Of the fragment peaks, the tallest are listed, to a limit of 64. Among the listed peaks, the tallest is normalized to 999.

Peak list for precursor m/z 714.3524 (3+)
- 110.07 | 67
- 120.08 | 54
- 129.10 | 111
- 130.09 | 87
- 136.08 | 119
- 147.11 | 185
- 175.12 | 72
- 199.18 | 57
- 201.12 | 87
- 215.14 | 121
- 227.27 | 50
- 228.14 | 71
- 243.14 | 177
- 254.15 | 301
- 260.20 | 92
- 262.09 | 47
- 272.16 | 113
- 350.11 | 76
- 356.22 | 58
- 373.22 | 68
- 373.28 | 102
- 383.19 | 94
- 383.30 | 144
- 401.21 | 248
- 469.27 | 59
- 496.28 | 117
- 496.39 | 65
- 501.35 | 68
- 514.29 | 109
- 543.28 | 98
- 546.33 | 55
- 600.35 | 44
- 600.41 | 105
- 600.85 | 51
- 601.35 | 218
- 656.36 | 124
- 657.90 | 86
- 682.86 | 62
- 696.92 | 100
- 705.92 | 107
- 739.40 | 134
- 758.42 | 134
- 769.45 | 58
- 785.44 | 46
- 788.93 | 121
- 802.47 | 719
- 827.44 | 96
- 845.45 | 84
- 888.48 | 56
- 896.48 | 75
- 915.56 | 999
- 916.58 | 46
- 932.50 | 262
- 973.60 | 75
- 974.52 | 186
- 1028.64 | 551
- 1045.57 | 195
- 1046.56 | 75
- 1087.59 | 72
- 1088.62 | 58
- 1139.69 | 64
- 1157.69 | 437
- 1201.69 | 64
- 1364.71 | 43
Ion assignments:
- 147.11: y1 +K
- 546.33: y5
- 827.44: y7 +SH(+57.02)
- 974.52: y8 +F
- 1087.59: y9 +I
- 1364.71: y11 +NY
- 682.86: y11++
- 739.40: y12++ +L
- 788.93: y13++ +V
- 896.48: y15++ +NT
- 350.11: b3 +SDM(+15.99)
- 129.10: y1-H2O
- 130.09: y1-NH3
- 110.07: Imm-H
- 120.08: Imm-F
- 136.08: Imm-Y
Assignment: SDM(+15.99)NTVLNYIFSH(+57.02)AQVTK
Certainty: medium, 75%
Precursor neutral mass: 2140.035 Da

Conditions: Sample origin: Homo sapiens. Recorded for this sample: material: RNA pull-down eluate; treatment: bait: biotinylated antisense HILPS RNA (control). The digesting enzyme was trypsin. MS/MS on Q Exactive, fragmentation by HCD.